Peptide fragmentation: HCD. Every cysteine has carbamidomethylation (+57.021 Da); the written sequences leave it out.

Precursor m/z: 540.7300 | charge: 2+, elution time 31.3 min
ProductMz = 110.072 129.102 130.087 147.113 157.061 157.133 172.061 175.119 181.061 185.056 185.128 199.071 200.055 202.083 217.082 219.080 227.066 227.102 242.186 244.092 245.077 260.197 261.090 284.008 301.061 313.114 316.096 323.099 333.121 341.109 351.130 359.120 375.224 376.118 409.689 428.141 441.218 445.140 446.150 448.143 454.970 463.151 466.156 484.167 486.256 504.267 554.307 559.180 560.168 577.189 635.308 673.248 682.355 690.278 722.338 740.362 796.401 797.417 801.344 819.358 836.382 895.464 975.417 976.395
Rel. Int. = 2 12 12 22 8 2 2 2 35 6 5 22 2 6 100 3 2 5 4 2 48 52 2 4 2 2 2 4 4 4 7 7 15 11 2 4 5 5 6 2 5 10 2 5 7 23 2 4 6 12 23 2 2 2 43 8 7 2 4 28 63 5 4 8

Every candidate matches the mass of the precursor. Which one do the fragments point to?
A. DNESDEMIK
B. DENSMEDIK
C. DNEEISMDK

Result: B, DENSMEDIK. Matched b and y fragment ions: 6 for A, 11 for B and 3 for C.

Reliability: 0.99
Peaks accounted for:
m/z 129.102: y1-H2O
m/z 130.087: y1-NH3
m/z 147.113: y1
m/z 202.083: internal-NS
m/z 217.082: a2
m/z 219.080: internal-SM
m/z 227.066: b2-H2O
m/z 242.186: y2-H2O
m/z 244.092: internal-EN
m/z 245.077: b2
m/z 260.197: y2
m/z 261.090: internal-ME
m/z 333.121: internal-NSM
m/z 341.109: b3-H2O
m/z 359.120: b3
m/z 375.224: y3
m/z 376.118: internal-MED
m/z 409.689: y7-H2O++
m/z 428.141: b4-H2O
m/z 446.150: b4
m/z 463.151: internal-SMED
m/z 486.256: y4-H2O
m/z 504.267: y4
m/z 559.180: b5-H2O
m/z 560.168: b5-NH3
m/z 577.189: b5
m/z 635.308: y5
m/z 722.338: y6
m/z 819.358: y7-NH3
m/z 836.382: y7